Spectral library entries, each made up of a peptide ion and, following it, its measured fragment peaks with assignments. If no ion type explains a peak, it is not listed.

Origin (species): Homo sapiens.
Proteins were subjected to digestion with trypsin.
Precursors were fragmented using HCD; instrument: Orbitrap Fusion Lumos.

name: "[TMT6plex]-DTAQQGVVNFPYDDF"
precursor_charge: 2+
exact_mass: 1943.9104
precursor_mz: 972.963
ms2:
  - {x: 120.081, ab: 47, assignment: "immonium F"}
  - {x: 136.075, ab: 53, assignment: "immonium Y"}
  - {x: 166.086, ab: 10, assignment: "y1"}
  - {x: 230.170, ab: 100, assignment: "tag ion"}
  - {x: 281.114, ab: 12, assignment: "y2"}
  - {x: 376.150, ab: 63, assignment: "internal-PYD"}
  - {x: 394.124, ab: 21, assignment: "internal-YDD"}
  - {x: 446.243, ab: 20, assignment: "b2"}
  - {x: 491.178, ab: 86, assignment: "internal-PYDD"}
  - {x: 517.281, ab: 38, assignment: "b3"}
  - {x: 617.350, ab: 17, assignment: "a4"}
  - {x: 638.248, ab: 21, assignment: "y5-H2O"}
  - {x: 645.339, ab: 66, assignment: "b4"}
  - {x: 656.258, ab: 70, assignment: "y5"}
  - {x: 773.403, ab: 47, assignment: "b5"}
  - {x: 830.420, ab: 99, assignment: "b6"}
  - {x: 901.493, ab: 37, assignment: "a7"}
  - {x: 929.488, ab: 85, assignment: "b7"}
  - {x: 930.492, ab: 89, assignment: "b7 M+1"}
  - {x: 1028.557, ab: 45, assignment: "b8"}
  - {x: 1142.601, ab: 50, assignment: "b9"}
Chance of being right: 99%